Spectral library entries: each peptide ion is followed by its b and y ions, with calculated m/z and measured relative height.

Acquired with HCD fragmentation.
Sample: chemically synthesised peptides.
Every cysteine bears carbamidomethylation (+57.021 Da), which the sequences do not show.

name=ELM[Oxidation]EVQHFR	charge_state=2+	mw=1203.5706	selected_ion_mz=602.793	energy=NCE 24
175.119,21 <y1>
243.134,15 <b2>
322.187,43 <y2>
390.169,16 <b3>
408.212,2 <y6++>
459.246,59 <y3>
481.729,100 <y7++>
519.212,18 <b4>
538.271,34 <y8++>
587.305,100 <y4>
618.280,15 <b5>
686.373,44 <y5>
746.339,6 <b6>
815.416,62 <y6>
883.398,13 <b7>
962.451,39 <y7>
1030.466,10 <b8>
//

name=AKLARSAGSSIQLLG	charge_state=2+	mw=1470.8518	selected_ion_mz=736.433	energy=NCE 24
189.123,3 <y2>
200.139,2 <b2>
302.207,3 <y3>
313.223,1 <b3>
430.266,3 <y4>
521.804,4 <b11++>
585.833,57 <b12++>
642.375,100 <b13++>
698.431,2 <b7>
698.917,73 <b14++>
842.484,2 <b9>
929.516,2 <b10>
1042.600,9 <b11>
1170.659,9 <b12>
1272.727,1 <y13>
1283.743,4 <b13>
//

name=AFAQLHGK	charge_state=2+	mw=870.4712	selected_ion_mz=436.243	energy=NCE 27
147.113,6 <y1>
204.134,10 <y2>
219.113,37 <b2>
290.150,4 <b3>
291.672,2 <y5++>
327.190,17 <y6++>
341.193,17 <y3>
400.724,37 <y7++>
418.208,3 <b4>
454.277,12 <y4>
531.293,2 <b5>
582.336,23 <y5>
653.373,100 <y6>
668.352,4 <b6>
800.441,8 <y7>
//

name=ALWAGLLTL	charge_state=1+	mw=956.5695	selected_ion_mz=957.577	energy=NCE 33
132.102,1 <y1>
185.128,17 <b2>
233.150,25 <y2>
346.234,7 <y3>
371.208,60 <b3>
442.245,30 <b4>
499.266,100 <b5>
612.350,73 <b6>
725.434,17 <b7>
//

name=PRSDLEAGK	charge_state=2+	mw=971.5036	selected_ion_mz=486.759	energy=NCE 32
147.113,53 <y1>
204.134,65 <y2>
228.614,2 <b4++>
254.161,9 <b2>
275.171,58 <y3>
285.156,3 <b5++>
341.193,1 <b3>
349.677,11 <b6++>
385.196,6 <b7++>
404.214,5 <y4>
413.706,1 <b8++>
438.233,2 <y8++>
456.220,44 <b4>
517.298,14 <y5>
569.304,22 <b5>
632.325,4 <y6>
698.347,100 <b6>
719.357,7 <y7>
769.384,42 <b7>
826.405,49 <b8>
//

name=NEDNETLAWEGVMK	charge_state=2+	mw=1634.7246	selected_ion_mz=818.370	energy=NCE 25
147.113,10 <y1>
244.093,56 <b2>
278.153,29 <y2>
359.120,22 <b3>
377.222,5 <y3>
434.243,32 <y4>
473.163,14 <b4>
563.286,36 <y5>
602.205,30 <b5>
703.253,9 <b6>
749.365,71 <y6>
816.337,11 <b7>
820.402,100 <y7>
887.374,9 <b8>
933.486,60 <y8>
1034.534,81 <y9>
1163.577,19 <y10>
1202.496,3 <b10>
1277.620,33 <y11>
1358.586,4 <b12>
1392.646,69 <y12>
//

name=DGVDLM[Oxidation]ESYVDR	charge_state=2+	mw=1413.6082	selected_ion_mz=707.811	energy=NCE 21
173.056,10 <b2>
175.119,15 <y1>
272.124,61 <b3>
290.146,44 <y2>
387.151,55 <b4>
389.214,33 <y3>
458.197,9 <y7++>
500.235,41 <b5>
514.740,18 <y8++>
552.278,32 <y4>
572.253,43 <y9++>
621.787,28 <y10++>
639.310,55 <y5>
647.271,26 <b6>
650.298,8 <y11++>
768.352,74 <y6>
776.313,16 <b7>
863.345,10 <b8>
915.388,100 <y7>
1026.408,6 <b9>
1028.472,38 <y8>
1125.477,12 <b10>
1143.499,99 <y9>
1240.504,4 <b11>
1242.567,1 <y10>
//

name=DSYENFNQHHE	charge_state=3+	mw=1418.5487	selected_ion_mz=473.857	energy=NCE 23
148.060,30 <y1>
203.066,18 <b2>
332.644,3 <y5++>
406.178,6 <y6++>
422.178,4 <y3>
463.199,19 <y7++>
527.720,51 <y8++>
609.252,100 <y9++>
652.768,10 <y10++>
664.280,6 <y5>
925.391,4 <y7>
//

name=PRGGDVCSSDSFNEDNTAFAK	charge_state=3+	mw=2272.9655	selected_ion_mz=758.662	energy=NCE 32
147.113,26 <y1>
183.113,3 <y3++>
218.150,42 <y2>
242.119,13 <b5++>
254.161,11 <b2>
291.653,8 <b6++>
365.218,57 <y3>
371.669,15 <b7++>
415.185,7 <b8++>
436.255,32 <y4>
458.701,4 <b9++>
483.231,88 <b5>
505.233,7 <y9++>
516.214,45 <b10++>
537.303,22 <y5>
559.730,25 <b11++>
578.767,4 <y10++>
582.299,100 <b6>
690.286,7 <b13++>
742.330,34 <b7>
754.807,10 <b14++>
766.373,62 <y7>
829.362,21 <b8>
895.416,58 <y8>
916.394,12 <b9>
1009.458,92 <y9>
1031.421,52 <b10>
1118.453,28 <b11>
1156.527,29 <y10>
1243.559,20 <y11>
1265.521,12 <b12>
1358.586,11 <y12>
1445.618,5 <y13>
1532.650,5 <y14>
//

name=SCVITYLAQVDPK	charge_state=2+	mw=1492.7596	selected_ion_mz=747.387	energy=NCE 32
147.113,4 <y1>
244.166,72 <y2>
248.070,100 <b2>
347.138,76 <b3>
359.193,14 <y3>
458.261,9 <y4>
460.222,8 <b4>
561.270,4 <b5>
586.320,11 <y5>
657.357,29 <y6>
724.333,2 <b6>
770.441,23 <y7>
837.417,1 <b7>
908.455,1 <b8>
933.504,27 <y8>
1034.552,53 <y9>
1036.513,1 <b9>
1147.636,36 <y10>
1246.704,14 <y11>
//

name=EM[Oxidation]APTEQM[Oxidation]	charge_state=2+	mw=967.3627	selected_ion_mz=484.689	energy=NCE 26
166.053,100 <y1>
277.085,41 <b2>
294.112,29 <y2>
348.122,24 <b3>
803.324,23 <b7>
//

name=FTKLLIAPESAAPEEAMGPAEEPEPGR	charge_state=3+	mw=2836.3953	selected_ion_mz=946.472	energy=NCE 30
175.119,8 <y1>
249.123,3 <b2>
329.193,48 <y3>
377.218,2 <b3>
490.302,8 <b4>
491.235,24 <y9++>
519.746,8 <y10++>
555.289,78 <y5>
585.266,2 <y11++>
603.386,12 <b5>
684.331,32 <y6>
716.471,21 <b6>
787.508,33 <b7>
798.354,21 <y15++>
813.374,22 <y7>
884.411,12 <y8>
981.464,85 <y9>
1013.603,3 <b9>
1038.485,100 <y10>
1169.526,32 <y11>
1240.563,19 <y12>
1242.709,25 <b12>
1369.605,7 <y13>
1498.648,2 <y14>
1595.701,21 <y15>
//

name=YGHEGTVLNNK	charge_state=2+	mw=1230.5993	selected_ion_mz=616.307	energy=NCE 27
147.113,7 <y1>
221.092,1 <b2>
261.156,10 <y2>
323.135,2 <b6++>
358.151,29 <b3>
375.199,14 <y3>
429.211,1 <b8++>
486.233,1 <b9++>
487.194,24 <b4>
488.283,10 <y4>
506.265,100 <y9++>
534.775,28 <y10++>
543.254,1 <b10++>
544.215,5 <b5>
587.351,5 <y5>
645.263,4 <b6>
688.399,5 <y6>
744.331,13 <b7>
745.420,36 <y7>
857.415,13 <b8>
874.463,31 <y8>
971.458,8 <b9>
1011.522,2 <y9>
1068.543,2 <y10>
1085.501,4 <b10>
//